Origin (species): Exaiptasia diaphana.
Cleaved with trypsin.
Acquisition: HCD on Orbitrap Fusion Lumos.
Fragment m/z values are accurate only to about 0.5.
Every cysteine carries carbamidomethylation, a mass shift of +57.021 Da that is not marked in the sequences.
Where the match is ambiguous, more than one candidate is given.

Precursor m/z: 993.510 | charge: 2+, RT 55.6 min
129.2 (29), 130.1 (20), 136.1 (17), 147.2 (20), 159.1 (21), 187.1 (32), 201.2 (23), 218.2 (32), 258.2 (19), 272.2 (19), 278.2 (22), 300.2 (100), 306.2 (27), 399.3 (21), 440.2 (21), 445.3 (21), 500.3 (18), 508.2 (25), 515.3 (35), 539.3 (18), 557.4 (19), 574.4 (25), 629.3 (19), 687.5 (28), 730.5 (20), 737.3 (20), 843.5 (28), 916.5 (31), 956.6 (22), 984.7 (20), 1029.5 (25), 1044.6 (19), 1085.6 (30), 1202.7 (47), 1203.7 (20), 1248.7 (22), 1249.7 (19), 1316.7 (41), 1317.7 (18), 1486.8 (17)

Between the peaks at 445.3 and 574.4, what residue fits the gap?
Observed difference: 129.1. Matching residue: glutamate (E). Residue mass: 129.0.

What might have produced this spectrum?
DAIVTGLNGTQNDLEQVAK
Confidence in the match: confident
Next best: none found

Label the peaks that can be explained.
300.2 (b(3)), 1202.7 (y(11)), 1316.7 (y(12)), 218.2 (y(2)), 187.1 (b(2)), 916.5 (y(8)), 129.2 (y(1)-H2O), 687.5 (y(6)), 574.4 (y(5)), 201.2 (y(2)-NH3), 399.3 (b(4)), 159.1 (a(2)), 445.3 (y(4)), 147.2 (y(1)), 984.7 (parent-H2O^2+), 1203.7 (y(11) isotope), 272.2 (a(3)), 1044.6 (y(9)), 557.4 (b(6)), 539.3 (b(6)-H2O), 1317.7 (y(12) isotope), 500.3 (b(5)), 1486.8 (y(14))

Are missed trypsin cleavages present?
No missed sites.

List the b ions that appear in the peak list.
b2, b3, b4, b5 and b6.

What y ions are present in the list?
y1, y2, y4, y5, y6, y8, y9, y11, y12 and y14.

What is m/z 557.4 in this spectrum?
The peak at m/z 557.4 is assigned to b(6), which represents the first 6 residues (DAIVTG), charge 1+.